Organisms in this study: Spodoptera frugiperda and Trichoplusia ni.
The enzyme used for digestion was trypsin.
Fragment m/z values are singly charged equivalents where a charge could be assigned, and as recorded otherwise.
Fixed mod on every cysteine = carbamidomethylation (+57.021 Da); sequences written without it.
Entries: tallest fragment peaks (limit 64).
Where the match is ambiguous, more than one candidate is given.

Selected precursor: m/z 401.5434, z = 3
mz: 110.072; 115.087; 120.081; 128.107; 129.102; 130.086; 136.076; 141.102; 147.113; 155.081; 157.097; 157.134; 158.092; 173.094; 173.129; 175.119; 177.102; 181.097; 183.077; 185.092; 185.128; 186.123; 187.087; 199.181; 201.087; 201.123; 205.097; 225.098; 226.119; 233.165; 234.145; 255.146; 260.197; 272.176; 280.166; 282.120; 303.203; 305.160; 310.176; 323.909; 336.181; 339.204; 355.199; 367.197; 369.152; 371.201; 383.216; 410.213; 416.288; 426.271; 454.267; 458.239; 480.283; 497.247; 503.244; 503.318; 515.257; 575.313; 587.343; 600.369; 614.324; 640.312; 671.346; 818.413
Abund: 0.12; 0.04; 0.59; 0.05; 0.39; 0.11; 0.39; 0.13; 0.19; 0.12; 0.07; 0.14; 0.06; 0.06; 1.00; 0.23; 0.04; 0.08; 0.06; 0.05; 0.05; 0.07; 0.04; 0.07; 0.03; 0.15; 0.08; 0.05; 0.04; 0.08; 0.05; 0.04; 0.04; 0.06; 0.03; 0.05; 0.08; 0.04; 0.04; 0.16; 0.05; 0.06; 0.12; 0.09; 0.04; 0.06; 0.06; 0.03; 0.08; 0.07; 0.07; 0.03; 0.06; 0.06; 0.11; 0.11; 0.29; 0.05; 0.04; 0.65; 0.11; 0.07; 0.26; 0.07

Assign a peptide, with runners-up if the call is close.
EAALFGVGSHSK, probability 99%

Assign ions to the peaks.
H immonium = 110.072, F immonium = 120.081, y1-H2O = 129.102, y1-NH3 = 130.086, y1 = 147.113, a2 = 173.094, y3-H2O^2 = 177.102, b2-H2O = 183.077, b2 = 201.087, y2 = 234.145, int GSH = 282.120, y7^2 = 336.181, b4-H2O = 367.197, int GSHS = 369.152, y3 = 371.201, y4 = 458.239, y5-H2O = 497.247, y5 = 515.257, y6 = 614.324, y7 = 671.346, y8 = 818.413

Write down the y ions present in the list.
y1, y2, y3, y4, y5, y6, y7 and y8.

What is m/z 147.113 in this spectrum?
m/z 147.113 = y1; the last residue (K), charge 1+.

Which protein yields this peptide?
Ribosome production factor 2 homolog (SFRICE_024089, A0A2H1VGJ6, Spodoptera frugiperda), residues 86 to 97; number of other genes with the same peptide: 3.